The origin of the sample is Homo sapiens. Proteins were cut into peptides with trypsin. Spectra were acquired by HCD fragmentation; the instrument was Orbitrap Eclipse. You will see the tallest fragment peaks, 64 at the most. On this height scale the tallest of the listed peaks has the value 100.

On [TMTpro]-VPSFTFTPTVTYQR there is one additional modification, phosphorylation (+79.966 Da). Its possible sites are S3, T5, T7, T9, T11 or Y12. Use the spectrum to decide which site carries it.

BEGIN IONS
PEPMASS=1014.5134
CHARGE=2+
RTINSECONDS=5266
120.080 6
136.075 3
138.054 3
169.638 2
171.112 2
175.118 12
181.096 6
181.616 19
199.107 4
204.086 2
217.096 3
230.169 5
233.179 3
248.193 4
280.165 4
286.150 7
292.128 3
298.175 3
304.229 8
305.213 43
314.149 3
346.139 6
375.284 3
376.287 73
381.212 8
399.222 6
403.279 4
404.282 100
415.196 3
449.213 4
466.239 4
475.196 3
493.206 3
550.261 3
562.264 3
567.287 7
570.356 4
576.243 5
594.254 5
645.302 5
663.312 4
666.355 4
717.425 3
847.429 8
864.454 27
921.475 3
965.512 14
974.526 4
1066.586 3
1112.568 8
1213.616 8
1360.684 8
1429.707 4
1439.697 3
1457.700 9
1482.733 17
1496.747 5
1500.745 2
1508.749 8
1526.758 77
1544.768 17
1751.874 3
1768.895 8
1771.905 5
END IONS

Supporting ion data: y10 at 1213.616 and y11 at 1360.684. Fit: S3, not T5. y9 at 1112.568, y10 at 1213.616 and y11 at 1360.684 will fit S3 but will not fit T7. When tested against y7 at 864.454, y9 at 1112.568 and y10 at 1213.616, the placement at S3 holds and the placement at T9 does not. It is on S3, making the peptide [TMTpro]-VPS[Phospho]FTFTPTVTYQR.

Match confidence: 0.99
Fragment matches:
120.08	F immonium
136.08	Y immonium
171.11	int(TP-CO)
175.12	y1
181.10	int(TP-H2O)
199.11	int(TP)
280.17	int(PTV-H2O)
286.15	y2-NH3
292.13	int(YQ)
298.18	int(PTV)
305.21	intact tag
376.29	a1
399.22	int(TPTV)
404.28	b1
449.21	y3-NH3
466.24	y3
550.26	y4-NH3
567.29	y4
570.36	b3-H3PO4
666.36	y5
717.43	b4-H3PO4
847.43	y7-NH3
864.45	y7
1066.59	b7-H3PO4
1112.57	y9
1213.62	y10
1360.68	y11
1429.71	y12-H3PO4
1526.76	y13-H3PO4
1544.77	b11-H2O